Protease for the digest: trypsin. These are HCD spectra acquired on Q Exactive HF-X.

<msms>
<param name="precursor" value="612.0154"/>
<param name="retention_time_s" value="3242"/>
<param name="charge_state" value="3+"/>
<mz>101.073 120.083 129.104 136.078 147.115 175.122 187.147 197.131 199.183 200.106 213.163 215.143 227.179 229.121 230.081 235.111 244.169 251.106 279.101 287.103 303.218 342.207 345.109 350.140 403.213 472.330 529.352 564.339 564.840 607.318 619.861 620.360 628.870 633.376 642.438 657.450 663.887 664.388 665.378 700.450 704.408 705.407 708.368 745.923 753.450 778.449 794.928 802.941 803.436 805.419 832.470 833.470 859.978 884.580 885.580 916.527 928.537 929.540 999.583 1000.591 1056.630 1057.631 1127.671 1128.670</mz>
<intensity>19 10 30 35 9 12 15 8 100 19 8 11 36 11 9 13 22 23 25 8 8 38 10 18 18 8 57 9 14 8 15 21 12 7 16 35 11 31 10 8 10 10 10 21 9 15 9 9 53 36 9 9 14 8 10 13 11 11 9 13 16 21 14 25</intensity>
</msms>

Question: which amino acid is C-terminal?
Lysine (K).

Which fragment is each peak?
ion	m/z
imm F	120.083
y1-H2O	129.104
imm Y	136.078
y1	147.115
a2	187.147
b2-H2O	197.131
b2	215.143
y2	244.169
y7^2	403.213
y5	607.318
y12^2	704.408
y6	708.368
y7	805.419
b8	916.527

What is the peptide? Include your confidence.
{"LTDPVKVYLPTFSEPK": "99%"}
Likely interfering peptide: KLLDYAQAGDNIGALLR, charge 3, m/z 611.02; its peaks: y1 175.122, y4 472.330, y5 529.352, y6 642.438, b7 832.470, y9 928.537